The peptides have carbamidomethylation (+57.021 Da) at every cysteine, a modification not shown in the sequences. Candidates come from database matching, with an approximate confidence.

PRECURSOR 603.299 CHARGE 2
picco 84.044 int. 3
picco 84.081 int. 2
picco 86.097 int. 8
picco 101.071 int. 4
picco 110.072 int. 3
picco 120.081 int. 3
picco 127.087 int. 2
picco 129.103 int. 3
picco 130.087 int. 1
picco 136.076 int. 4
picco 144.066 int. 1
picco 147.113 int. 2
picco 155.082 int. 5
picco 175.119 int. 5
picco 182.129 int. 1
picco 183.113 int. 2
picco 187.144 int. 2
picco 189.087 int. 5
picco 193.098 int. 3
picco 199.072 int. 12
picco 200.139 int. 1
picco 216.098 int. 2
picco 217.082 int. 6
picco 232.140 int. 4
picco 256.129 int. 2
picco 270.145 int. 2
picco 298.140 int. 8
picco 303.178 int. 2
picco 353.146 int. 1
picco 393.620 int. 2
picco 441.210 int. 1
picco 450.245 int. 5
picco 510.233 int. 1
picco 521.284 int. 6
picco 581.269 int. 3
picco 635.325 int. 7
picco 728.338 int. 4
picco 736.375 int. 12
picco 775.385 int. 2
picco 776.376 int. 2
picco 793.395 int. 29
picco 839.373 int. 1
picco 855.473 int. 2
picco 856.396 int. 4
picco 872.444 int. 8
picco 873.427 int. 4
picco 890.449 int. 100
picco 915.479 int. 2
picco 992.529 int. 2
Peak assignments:
- 175.119: y1 +R
- 303.178: y2 +Q
- 450.245: y3 +F
- 521.284: y4 +A
- 635.325: y5 +N
- 736.375: y6 +T
- 793.395: y7 +G
- 890.449: y8 +P
- 217.082: b2 +DT
- 775.385: y7-H2O
- 776.376: y7-NH3
- 872.444: y8-H2O
- 873.427: y8-NH3
- 199.072: b2-H2O
- 298.140: b3-H2O
- 189.087: a2
- 127.087: internal-PG-CO
- 155.082: internal-PG
- 216.098: internal-TN
- 256.129: internal-PGT
- 441.210: internal-PGTNA
- 84.044: Imm-Q-NH3
- 101.071: Imm-Q
- 120.081: Imm-F
Match: DTVPGTNAFQR, probability 0.99
Calculated monoisotopic mass: 1204.5836 Da
Residues whose order the peaks leave open: D1-T2

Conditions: Species sampled: Schistosoma mansoni. Sample details: material: esophageal fragment; time: adult, 45 days after mouse infection. Protein cleavage by trypsin.